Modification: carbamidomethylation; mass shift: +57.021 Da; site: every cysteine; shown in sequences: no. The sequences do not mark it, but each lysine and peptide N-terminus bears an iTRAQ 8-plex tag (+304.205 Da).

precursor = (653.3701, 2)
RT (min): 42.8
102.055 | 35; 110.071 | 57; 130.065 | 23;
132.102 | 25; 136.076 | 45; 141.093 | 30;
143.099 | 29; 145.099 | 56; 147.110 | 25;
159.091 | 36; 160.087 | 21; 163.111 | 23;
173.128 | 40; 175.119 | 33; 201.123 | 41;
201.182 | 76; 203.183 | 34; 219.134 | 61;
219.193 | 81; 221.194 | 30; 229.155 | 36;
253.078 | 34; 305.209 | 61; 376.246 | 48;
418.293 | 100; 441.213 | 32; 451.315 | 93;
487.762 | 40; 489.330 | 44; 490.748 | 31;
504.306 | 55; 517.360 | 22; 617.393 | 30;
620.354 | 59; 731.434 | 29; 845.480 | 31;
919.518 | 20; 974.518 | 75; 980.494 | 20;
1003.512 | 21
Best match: AQLNNEISL [almost certain]
Modified residues: only the fixed ones | Monoisotopic mass: 1304.7243 Da | Precursor error: +1.0 ppm | Share of listed intensity explained: 26% | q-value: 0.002 | Measured neutral mass: 1304.726 Da | Specificity: one end was not made by the enzyme | Order not fixed by the main ion series: none
Labelled peaks:
102.055 | 35 imm(E); 110.071 | 57 none; 130.065 | 23 none;
132.102 | 25 y1; 136.076 | 45 none; 141.093 | 30 none;
143.099 | 29 none; 145.099 | 56 none; 147.110 | 25 none;
159.091 | 36 none; 160.087 | 21 none; 163.111 | 23 none;
173.128 | 40 none; 175.119 | 33 none; 201.123 | 41 y2-H2O;
201.182 | 76 none; 203.183 | 34 none; 219.134 | 61 y2;
219.193 | 81 none; 221.194 | 30 none; 229.155 | 36 none;
253.078 | 34 none; 305.209 | 61 none; 376.246 | 48 b1;
418.293 | 100 none; 441.213 | 32 none; 451.315 | 93 none;
487.762 | 40 none; 489.330 | 44 none; 490.748 | 31 none;
504.306 | 55 b2; 517.360 | 22 none; 617.393 | 30 b3;
620.354 | 59 none; 731.434 | 29 b4; 845.480 | 31 b5;
919.518 | 20 none; 974.518 | 75 b6; 980.494 | 20 none;
1003.512 | 21 none

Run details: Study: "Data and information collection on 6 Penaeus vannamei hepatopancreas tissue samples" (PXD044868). Taxon: Penaeus vannamei. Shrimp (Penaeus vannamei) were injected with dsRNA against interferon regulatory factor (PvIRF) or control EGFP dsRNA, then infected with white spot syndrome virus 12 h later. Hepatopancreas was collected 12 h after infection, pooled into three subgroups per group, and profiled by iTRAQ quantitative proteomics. Enzyme: trypsin. For these measurements the instrument was Q Exactive HF.